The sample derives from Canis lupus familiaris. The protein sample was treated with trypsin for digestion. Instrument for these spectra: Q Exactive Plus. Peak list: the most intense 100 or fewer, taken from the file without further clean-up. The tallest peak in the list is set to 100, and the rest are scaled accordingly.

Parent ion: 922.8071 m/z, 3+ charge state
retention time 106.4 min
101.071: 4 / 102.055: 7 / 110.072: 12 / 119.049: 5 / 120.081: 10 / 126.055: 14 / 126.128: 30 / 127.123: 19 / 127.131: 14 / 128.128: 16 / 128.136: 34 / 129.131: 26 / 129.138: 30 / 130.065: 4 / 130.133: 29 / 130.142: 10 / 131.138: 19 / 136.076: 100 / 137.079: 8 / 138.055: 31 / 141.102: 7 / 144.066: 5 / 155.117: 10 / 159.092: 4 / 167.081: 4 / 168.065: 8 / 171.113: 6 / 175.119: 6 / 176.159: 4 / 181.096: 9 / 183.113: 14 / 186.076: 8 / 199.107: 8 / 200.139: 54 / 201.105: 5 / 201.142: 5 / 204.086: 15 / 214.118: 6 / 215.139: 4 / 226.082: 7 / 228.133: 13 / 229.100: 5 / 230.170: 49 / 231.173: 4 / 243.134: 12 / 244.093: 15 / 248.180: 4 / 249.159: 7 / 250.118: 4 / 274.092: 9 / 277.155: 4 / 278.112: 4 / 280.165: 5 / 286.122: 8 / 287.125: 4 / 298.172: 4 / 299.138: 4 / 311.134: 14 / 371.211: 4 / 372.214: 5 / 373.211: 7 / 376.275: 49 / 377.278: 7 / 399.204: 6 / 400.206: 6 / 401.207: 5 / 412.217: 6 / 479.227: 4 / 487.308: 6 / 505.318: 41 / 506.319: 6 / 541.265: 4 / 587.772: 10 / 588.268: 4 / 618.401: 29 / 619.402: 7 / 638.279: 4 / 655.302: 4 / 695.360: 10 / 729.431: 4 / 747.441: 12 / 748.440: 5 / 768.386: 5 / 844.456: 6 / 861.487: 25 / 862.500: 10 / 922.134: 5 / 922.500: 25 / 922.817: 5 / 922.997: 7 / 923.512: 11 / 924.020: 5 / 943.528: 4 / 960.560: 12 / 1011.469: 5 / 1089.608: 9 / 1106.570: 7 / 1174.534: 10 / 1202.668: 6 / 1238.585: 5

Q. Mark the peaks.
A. {"376.275": "y1", "505.318": "y2", "618.401": "y3", "747.441": "y4", "861.487": "y5", "960.560": "y6", "1089.608": "y7", "1202.668": "y8", "228.133": "b2", "768.386": "b7", "1238.585": "b11", "487.308": "y2-H2O", "729.431": "y4-H2O", "844.456": "y5-NH3", "943.528": "y6-NH3", "200.139": "a2", "171.113": "int(PT-CO)", "181.096": "int(PT-H2O)", "199.107": "int(PT)", "214.118": "int(VN)", "215.139": "int(LE-CO)", "226.082": "int(NE-H2O)", "243.134": "int(LE)", "244.093": "int(NE)", "249.159": "int(YL-CO)", "250.118": "int(NY-CO)", "277.155": "int(YL)", "278.112": "int(NY)", "412.217": "int(PTVN)", "655.302": "int(PTVNEN)", "102.055": "Imm-E", "136.076": "Imm-Y", "230.170": "cleaved tag", "126.128": "tag reporter", "127.123": "tag reporter", "127.131": "tag reporter", "128.128": "tag reporter", "128.136": "tag reporter", "129.131": "tag reporter", "129.138": "tag reporter", "130.133": "tag reporter", "130.142": "tag reporter", "131.138": "tag reporter", "137.079": "Imm-Y iso1", "201.142": "a2 iso1", "231.173": "cleaved tag iso1", "377.278": "y1 iso1", "506.319": "y2 iso1", "619.402": "y3 iso1", "748.440": "y4 iso1"}

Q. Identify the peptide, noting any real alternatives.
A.
1) NIPTVNENLENYYLEVNELEK[TMT6plex]	0.99

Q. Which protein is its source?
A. Lumican (LUM, A0A8C0SV20), residues 268 to 288.

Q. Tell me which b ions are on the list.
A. b2, b7 and b11.

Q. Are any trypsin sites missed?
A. None present.

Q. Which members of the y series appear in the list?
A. y1, y2, y3, y4, y5, y6, y7 and y8.